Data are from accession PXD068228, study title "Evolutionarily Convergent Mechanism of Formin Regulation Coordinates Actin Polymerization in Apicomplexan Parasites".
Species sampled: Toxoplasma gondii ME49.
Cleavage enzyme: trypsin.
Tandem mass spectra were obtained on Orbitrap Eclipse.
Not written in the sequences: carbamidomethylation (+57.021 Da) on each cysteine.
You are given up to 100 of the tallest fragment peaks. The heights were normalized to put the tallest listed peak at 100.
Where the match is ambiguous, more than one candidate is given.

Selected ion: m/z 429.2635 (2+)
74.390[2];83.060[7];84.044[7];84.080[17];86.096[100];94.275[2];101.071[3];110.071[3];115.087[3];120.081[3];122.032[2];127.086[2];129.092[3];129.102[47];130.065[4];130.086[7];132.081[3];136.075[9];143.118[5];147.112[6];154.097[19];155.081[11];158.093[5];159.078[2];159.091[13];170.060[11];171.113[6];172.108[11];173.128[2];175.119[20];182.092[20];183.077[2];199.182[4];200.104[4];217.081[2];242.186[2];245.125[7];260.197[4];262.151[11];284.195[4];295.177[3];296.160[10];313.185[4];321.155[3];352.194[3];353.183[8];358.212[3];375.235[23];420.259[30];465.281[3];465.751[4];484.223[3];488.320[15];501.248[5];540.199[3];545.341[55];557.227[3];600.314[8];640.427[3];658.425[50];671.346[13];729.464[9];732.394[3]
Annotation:
  84.044 imm(Q-NH3)
  86.096 imm(L/I)
  101.071 a1
  143.118 int(LG-CO)
  158.093 y1-NH3
  171.113 int(LG)
  172.108 a2
  175.119 y1
  182.092 b2-H2O
  183.077 b2-NH3
  200.104 b2
  245.125 y2-NH3
  262.151 y2
  284.195 int(LGL)
  295.177 b3-H2O
  296.160 b3-NH3
  313.185 b3
  352.194 b4-H2O
  353.183 b4-NH3
  358.212 y3-NH3
  375.235 y3
  420.259 prec-H2O(2+)
  465.281 b5-H2O
  488.320 y4
  545.341 y5
  658.425 y6
  729.464 y7
ID: QALGLLSR
Reliability: 99%
Theoretical neutral mass: 856.5131 Da; Source protein: TFIIS N-terminal domain-containing protein (TGME49_269710, S8EY76); Protein positions: 785-792; Protein's organism: Toxoplasma gondii; Precursor neutral mass: 856.512 Da